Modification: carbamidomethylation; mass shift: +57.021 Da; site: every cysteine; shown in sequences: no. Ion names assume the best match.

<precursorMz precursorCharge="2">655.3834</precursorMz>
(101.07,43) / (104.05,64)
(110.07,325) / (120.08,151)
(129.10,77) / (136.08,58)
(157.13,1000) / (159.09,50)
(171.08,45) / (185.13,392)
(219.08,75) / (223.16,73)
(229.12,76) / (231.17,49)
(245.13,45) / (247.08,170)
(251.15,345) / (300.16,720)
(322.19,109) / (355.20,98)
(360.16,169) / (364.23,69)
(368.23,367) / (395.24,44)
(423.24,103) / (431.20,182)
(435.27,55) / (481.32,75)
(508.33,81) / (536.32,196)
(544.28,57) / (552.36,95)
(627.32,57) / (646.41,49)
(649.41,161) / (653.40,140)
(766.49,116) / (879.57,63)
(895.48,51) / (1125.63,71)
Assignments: y2 +LV (231.17) | y3 +H (368.23) | y4 +L (481.32) | y5 +A (552.36) | y6 +T (653.40) | y7 +L (766.49) | y8 +L (879.57) | y10 +DM (1125.63) | b2 +AI (185.13) | b3 +D (300.16) | b4 +M (431.20) | b5 +L (544.28) | a2 (157.13) | internal DM-CO (219.08) | internal LH-CO (223.16) | internal ID (229.12) | internal ML (245.13) | internal DM (247.08) | internal LH (251.15) | internal ALH (322.19) | internal IDM (360.16) | internal LHL (364.23) | internal TALH (423.24) | internal ALHL (435.27) | immonium M (104.05) | immonium H (110.07)
Peptide call: AIDMLLTALHLV
How sure: 0.99
Modified residues: none
Molecular formula: C60H104N14O16S
Calculated monoisotopic mass: 1308.7475 Da
Backbone bonds with an ion: 9 of 11
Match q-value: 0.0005
Order taken from the database: A1-I2, L11-V12

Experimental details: Protease for the digest: trypsin. The fragmentation method was HCD, and the measurements were made on Q Exactive HF.